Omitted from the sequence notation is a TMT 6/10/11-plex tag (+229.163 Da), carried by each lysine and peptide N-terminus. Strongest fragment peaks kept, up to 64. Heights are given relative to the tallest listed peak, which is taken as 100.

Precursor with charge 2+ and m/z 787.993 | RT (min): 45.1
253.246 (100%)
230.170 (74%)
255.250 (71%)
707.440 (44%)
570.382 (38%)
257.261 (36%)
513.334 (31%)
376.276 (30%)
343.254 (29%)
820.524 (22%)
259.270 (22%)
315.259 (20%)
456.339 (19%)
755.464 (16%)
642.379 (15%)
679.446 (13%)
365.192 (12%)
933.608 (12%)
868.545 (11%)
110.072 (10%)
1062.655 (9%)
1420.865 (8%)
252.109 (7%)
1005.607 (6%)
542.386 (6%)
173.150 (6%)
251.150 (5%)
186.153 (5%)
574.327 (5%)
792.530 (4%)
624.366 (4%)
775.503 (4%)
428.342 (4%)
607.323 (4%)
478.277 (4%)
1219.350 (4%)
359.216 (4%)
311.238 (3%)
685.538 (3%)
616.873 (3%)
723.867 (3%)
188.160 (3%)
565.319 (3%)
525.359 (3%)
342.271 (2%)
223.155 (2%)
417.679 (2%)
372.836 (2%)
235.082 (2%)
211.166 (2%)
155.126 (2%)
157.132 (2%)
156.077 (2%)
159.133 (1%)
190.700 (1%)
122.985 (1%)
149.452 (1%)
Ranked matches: {"ILNHLIEHK": "almost certain, 99%"}
Protein: UTP--glucose-1-phosphate uridylyltransferase (KIW84_021447, A0A9D4Y9Y0)
Position in protein: 234-242
Organism: Pisum sativum
Order not fixed by the main ion series: none
Peak identities: [(230.170, "tag ion"), (707.440, "b4"), (570.382, "b3"), (513.334, "y2"), (376.276, "y1"), (343.254, "b1"), (820.524, "b5"), (315.259, "a1"), (456.339, "b2"), (755.464, "y4"), (642.379, "y3"), (679.446, "a4"), (365.192, "int(LNH)"), (933.608, "b6"), (868.545, "y5"), (110.072, "immonium H"), (1062.655, "b7"), (252.109, "int(NH)"), (1005.607, "y6"), (542.386, "a3"), (251.150, "int(HL)"), (792.530, "a5"), (624.366, "y3-H2O"), (428.342, "a2"), (478.277, "int(LNHL)"), (616.873, "y8^2"), (223.155, "int(HL-CO)")]

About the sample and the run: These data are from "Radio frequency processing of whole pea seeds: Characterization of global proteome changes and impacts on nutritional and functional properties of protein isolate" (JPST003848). Taxonomy: Lathyrus oleraceus subsp. oleraceus. Sample conditions: material: seed protein isolate. The digest was prepared with trypsin. MS instrument: Q Exactive.